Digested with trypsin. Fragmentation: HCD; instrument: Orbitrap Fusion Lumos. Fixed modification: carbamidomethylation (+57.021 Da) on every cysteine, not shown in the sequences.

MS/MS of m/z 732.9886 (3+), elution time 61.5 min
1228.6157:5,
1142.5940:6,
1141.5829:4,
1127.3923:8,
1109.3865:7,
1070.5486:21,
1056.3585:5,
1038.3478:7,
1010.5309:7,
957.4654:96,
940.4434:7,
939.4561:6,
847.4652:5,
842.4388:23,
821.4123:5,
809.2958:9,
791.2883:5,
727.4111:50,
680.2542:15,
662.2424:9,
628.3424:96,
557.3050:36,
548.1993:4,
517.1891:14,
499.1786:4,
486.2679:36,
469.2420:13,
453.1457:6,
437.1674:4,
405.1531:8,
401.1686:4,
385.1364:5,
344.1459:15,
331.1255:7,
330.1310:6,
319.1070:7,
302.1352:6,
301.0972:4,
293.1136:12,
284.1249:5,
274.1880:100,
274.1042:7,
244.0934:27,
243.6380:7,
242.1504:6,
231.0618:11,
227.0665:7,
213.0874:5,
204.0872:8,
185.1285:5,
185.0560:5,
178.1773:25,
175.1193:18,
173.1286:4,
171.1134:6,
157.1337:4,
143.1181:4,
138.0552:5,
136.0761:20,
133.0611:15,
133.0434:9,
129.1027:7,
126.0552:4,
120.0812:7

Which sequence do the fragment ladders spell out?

Charge 3+ and m/z 732.9886 put the neutral mass of the precursor at 2195.944 Da.

y ions: C-terminus first, starting mass water plus a proton (19.018):
y1 175.1193: +156.1015 = R
y2 274.1880: +99.0687 = V
y4 486.2679: +212.0799 = tentatively D + P, order unknown
y5 557.3050: +71.0371 = A
y6 628.3424: +71.0374 = A
y7 727.4111: +99.0687 = V
y8 842.4388: +115.0277 = D
y9 957.4654: +115.0266 = tentatively D
y10 1070.5486: +113.0832 = L/I
y11 1141.5829: +71.0343 = A
y12 1228.6157: +87.0328 = S
Between the last y ion and the whole peptide (MH+): 968.34 = a gap, left open

b series, read from the N-terminus, beginning at a proton (1.007):
b2 244.0934: +243.0861 = tentatively D + Q, or E + N, or G + W, order unknown
b3 331.1255: +87.0321 = S
b? 517.1891: +186.0636 = tentatively W, or A + D, or E + G, order unknown
b? 680.2542: +163.0651 = Y
b? 809.2958: +129.0416 = E
b? 1056.3585: +247.0627 = tentatively C(+57.02) + S, order unknown
b? 1127.3923: +71.0338 = A

From b 809.2958, y 1228.6157 and the neutral mass: 160.05 = C(+57.02)

These steps get as far as {243.0861}S{186.0636}YECSAL{115.0266}DVAA{212.0799}VR, leaving the gaps open. L is written for L/I.

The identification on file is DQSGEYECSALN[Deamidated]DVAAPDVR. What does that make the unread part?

The gap of 243.0861 is DQ, calculated 243.086.
The gap of 186.0636 is GE, calculated 186.064.
The gap of 115.0266 is N[Deamidated], calculated 115.027.
The gap of 212.0799 is PD, calculated 212.080.
The peptide's calculated mass is 2195.928 Da.

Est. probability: 99%
Fragment annotation: 133.0434 is imm(C(cam)), 136.0761 is imm(Y), 143.1181 is int. VA-CO, 157.1337 is int. AL-CO, 171.1134 is int. VA, 175.1193 is y1, 185.1285 is int. AL, 213.0874 is int. PD, 227.0665 is b2-NH3, 231.0618 is int. N[Deamidated]D, 242.1504 is int. VAA, 243.6380 is y4(2+), 244.0934 is b2, 274.1042 is int. SGE, 274.1880 is y2, 284.1249 is int. APD, 293.1136 is int. EY, 301.0972 is int. CSA-H2O, 319.1070 is int. CSA, 330.1310 is int. N[Deamidated]DV, 331.1255 is b3, 344.1459 is int. LN[Deamidated]D, 401.1686 is int. N[Deamidated]DVA, 437.1674 is int. SGEY, 453.1457 is int. YEC, 469.2420 is y4-NH3, 486.2679 is y4, 499.1786 is b5-H2O, 517.1891 is b5, 557.3050 is y5, 628.3424 is y6, 662.2424 is b6-H2O, 680.2542 is b6, 727.4111 is y7, 791.2883 is b7-H2O, 809.2958 is b7, 842.4388 is y8, 939.4561 is y9-H2O, 940.4434 is y9-NH3, 957.4654 is y9, 1038.3478 is b9-H2O, 1056.3585 is b9, 1070.5486 is y10, 1109.3865 is b10-H2O, 1127.3923 is b10, 1141.5829 is y11, 1142.5940 is y11 13C, 1228.6157 is y12